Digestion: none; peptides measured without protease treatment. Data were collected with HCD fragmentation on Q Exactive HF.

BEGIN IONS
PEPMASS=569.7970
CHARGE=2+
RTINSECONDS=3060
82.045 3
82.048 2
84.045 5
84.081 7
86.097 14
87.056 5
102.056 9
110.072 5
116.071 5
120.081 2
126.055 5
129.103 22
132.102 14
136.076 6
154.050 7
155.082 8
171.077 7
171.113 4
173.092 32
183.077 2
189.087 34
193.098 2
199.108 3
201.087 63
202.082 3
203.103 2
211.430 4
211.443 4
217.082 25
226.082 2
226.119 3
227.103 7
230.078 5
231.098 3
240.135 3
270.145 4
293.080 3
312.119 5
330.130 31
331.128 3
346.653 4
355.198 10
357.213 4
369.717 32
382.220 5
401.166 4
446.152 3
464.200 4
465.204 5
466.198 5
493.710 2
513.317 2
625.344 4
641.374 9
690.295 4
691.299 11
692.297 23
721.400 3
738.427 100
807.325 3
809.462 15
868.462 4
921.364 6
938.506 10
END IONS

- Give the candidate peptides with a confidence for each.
  AEEAPGARPQL - 99%

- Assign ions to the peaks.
  132.102 = y1; 357.213 = y3; 513.317 = y4; 641.374 = y6; 738.427 = y7; 369.717 = y7²⁺; 809.462 = y8; 938.506 = y9; 201.087 = b2; 330.130 = b3; 401.166 = b4; 721.400 = y7-NH3; 183.077 = b2-H2O; 312.119 = b3-H2O; 173.092 = a2; 155.082 = int PG; 226.119 = int PQ; 382.220 = int RPQ; 84.045 = imm(E-H2O); 86.097 = imm(L/I); 102.056 = imm(E)

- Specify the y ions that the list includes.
  y1, y3, y4, y6, y7, y8 and y9.

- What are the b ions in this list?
  b2, b3 and b4.

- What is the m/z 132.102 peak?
  Identity of m/z 132.102: y1 - the last residue (L), charge 1+.